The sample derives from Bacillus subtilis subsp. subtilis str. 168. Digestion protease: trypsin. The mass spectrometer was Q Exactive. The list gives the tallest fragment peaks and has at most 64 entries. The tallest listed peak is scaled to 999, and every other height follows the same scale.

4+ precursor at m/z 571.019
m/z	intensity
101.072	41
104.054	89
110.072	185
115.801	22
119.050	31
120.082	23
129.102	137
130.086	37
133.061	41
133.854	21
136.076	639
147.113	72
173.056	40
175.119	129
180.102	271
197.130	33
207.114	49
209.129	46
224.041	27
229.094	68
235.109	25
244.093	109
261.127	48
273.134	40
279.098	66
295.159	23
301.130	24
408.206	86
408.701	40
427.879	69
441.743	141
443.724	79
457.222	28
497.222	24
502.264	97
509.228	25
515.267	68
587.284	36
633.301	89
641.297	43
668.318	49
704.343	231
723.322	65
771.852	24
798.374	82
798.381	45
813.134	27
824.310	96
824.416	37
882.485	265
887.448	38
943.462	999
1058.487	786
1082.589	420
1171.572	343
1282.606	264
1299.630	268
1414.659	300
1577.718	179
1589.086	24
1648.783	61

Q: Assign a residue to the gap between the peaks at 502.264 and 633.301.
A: The spacing of 131.037 matches methionine (M), whose residue mass is 131.040.

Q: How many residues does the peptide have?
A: 21 residues.

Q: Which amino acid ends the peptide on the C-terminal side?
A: R, that is, arginine.

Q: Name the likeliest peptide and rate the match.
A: SGKGTAMAYDQIDGAPEERER
Estimated probability: 99%

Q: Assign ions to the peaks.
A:
m/z 101.072: imm(Q)
m/z 104.054: imm(M)
m/z 136.076: imm(Y)
m/z 173.056: int. DG
m/z 175.119: y1
m/z 207.114: b5-H2O++
m/z 235.109: int. AY
m/z 244.093: int. DQ
m/z 279.098: int. YD
m/z 295.159: y4++
m/z 408.206: y6++
m/z 443.724: y7++
m/z 502.264: b6
m/z 633.301: b7
m/z 704.343: b8
m/z 798.374: y6-NH3
m/z 943.462: y8
m/z 1058.487: y9
m/z 1171.572: y10
m/z 1282.606: y11-NH3
m/z 1299.630: y11
m/z 1414.659: y12
m/z 1577.718: y13
m/z 1648.783: y14

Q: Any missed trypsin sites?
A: No cut occurred after K3 and R19, so the count is 2.

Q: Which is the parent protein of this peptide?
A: Elongation factor Tu (tuf, P33166), residues 40 to 60.